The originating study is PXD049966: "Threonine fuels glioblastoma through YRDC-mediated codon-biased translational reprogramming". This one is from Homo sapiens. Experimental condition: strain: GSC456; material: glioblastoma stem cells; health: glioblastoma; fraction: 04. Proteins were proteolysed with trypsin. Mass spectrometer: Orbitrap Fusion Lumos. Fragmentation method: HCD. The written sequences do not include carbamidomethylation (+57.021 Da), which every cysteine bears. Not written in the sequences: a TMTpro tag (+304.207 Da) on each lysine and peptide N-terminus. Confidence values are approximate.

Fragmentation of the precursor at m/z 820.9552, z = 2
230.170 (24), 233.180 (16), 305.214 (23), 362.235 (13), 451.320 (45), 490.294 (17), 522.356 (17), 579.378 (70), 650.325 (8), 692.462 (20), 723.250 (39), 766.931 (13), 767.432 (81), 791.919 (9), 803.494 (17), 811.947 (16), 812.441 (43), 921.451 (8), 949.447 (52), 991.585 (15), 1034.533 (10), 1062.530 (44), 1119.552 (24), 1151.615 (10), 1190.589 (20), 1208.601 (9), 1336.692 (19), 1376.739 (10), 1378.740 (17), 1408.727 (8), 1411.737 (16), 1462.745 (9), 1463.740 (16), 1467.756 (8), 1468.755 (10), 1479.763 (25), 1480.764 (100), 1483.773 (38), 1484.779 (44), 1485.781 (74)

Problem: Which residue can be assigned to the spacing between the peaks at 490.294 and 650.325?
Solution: Taking the difference yields 160.031, in agreement with cysteine (C) with carbamidomethylation, residue mass 160.031.

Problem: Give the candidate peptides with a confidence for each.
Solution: GQCGNQIGAK (prob. 99%)

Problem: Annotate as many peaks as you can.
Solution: 305.214 (intact tag), 362.235 (b1), 451.320 (y1), 490.294 (b2), 522.356 (y2), 579.378 (y3), 650.325 (b3), 692.462 (y4), 803.494 (y5-NH3), 811.947 (p-H2O 2+), 812.441 (p-NH3 2+), 921.451 (a6), 949.447 (b6), 991.585 (y7), 1034.533 (a7), 1062.530 (b7), 1119.552 (b8), 1151.615 (y8), 1190.589 (b9)

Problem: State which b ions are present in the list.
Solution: b1, b2, b3, b6, b7, b8 and b9.

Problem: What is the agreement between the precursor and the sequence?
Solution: Compared with the calculated m/z (820.9553), the error amounts to -0.2 ppm.

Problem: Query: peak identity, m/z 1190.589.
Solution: m/z 1190.589 is identified as b9, representing the first 9 residues (GQCGNQIGA), charge 1+.